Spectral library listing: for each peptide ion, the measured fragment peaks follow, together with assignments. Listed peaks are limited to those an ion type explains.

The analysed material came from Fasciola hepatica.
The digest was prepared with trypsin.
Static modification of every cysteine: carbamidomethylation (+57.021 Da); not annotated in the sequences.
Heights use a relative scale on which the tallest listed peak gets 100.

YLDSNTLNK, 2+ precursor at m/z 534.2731
136.075 25 "immonium Y"
249.160 60 "a2"
261.157 20 "y2"
392.184 8 "b3"
676.362 14 "y6"
773.387 8 "y7-H2O"
791.396 100 "y7"
904.480 44 "y8"
Certainty: 99%

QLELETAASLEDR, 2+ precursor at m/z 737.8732
214.155 15 "a2"
224.139 7 "b2-H2O"
225.126 12 "b2-NH3"
242.149 14 "b2"
290.150 10 "y2"
354.170 27 "b3-NH3"
371.197 20 "b3"
419.190 15 "y3"
466.270 6 "b4-H2O"
467.246 19 "b4-NH3"
484.267 8 "b4"
532.272 11 "y4"
595.310 5 "b5-H2O"
596.292 17 "b5-NH3"
613.310 9 "b5"
619.302 48 "y5"
690.343 44 "y6"
697.338 8 "b6-NH3"
714.357 5 "b6"
729.349 18 "prec-NH3++"
761.369 30 "y7"
767.402 7 "b7-H2O"
768.382 7 "b7-NH3"
844.422 5 "y8-H2O"
856.443 7 "b8"
862.423 100 "y8"
925.452 8 "b9-H2O"
991.464 38 "y9"
1104.538 52 "y10"
1215.564 5 "y11-H2O"
1233.607 44 "y11"
1474.726 88 "prec"
Certainty: 99%